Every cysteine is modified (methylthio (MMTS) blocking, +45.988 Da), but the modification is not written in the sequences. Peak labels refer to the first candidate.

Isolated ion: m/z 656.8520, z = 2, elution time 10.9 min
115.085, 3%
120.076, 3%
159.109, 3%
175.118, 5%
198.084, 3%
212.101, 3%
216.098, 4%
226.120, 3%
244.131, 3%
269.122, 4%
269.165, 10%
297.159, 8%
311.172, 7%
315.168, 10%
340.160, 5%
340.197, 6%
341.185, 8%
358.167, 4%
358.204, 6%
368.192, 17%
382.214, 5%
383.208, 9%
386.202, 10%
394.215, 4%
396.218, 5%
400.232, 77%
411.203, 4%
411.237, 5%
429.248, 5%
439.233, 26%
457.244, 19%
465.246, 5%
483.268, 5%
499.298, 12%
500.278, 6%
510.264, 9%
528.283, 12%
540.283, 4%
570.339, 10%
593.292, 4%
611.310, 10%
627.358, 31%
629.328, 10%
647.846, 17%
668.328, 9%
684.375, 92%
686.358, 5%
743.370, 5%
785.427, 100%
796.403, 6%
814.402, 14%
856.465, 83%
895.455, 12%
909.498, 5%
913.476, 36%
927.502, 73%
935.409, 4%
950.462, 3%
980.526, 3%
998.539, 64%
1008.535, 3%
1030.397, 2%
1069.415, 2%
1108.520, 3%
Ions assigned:
175.118,y1 +R
400.232,y4 +PGA
499.298,y5 +V
570.339,y6 +A
627.358,y7 +G
684.375,y8 +G
785.427,y9 +T
856.465,y10 +A
927.502,y11 +A
998.539,y12 +A
216.098,b3 +AGS
315.168,b4 +V
386.202,b5 +A
457.244,b6 +A
528.283,b7 +A
629.328,b8 +T
686.358,b9 +G
743.370,b10 +G
814.402,b11 +A
913.476,b12 +V
383.208,y4-NH3
909.498,y11-H2O
980.526,y12-H2O
297.159,b4-H2O
368.192,b5-H2O
439.233,b6-H2O
510.264,b7-H2O
611.310,b8-H2O
668.328,b9-H2O
796.403,b11-H2O
895.455,b12-H2O
429.248,a6
647.846,parent-H2O²⁺
226.120,internal-PGA
244.131,internal-GSV
Hits:
1. AGSVAAATGGAVPGAR (0.99)
Modified residues: none; Monoisotopic mass: 1311.6895 Da; Mass error: -0.0 ppm; Intensity explained: 86%; Cleavages seen: 11 of 15; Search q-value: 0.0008; From protein: Uncharacterized protein (Tb08.29O9.140, Q580H3); Taxon: Trypanosoma brucei; Order taken from the database: A1-S3, P13-A15

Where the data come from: Organism: Trypanosoma brucei. The sample: strain: procyclic form; material: cells; genotype: N-terminal BioID2 fusion of TbUnc119 (3HA-BioID2-TbUnc119), cumate-inducible; treatment: proximity biotinylation bait: TbUnc119; extract: streptavidin affinity-purified biotinylated proteins, on-bead trypsin digest. Digestion enzyme: trypsin. Run on TripleTOF 5600.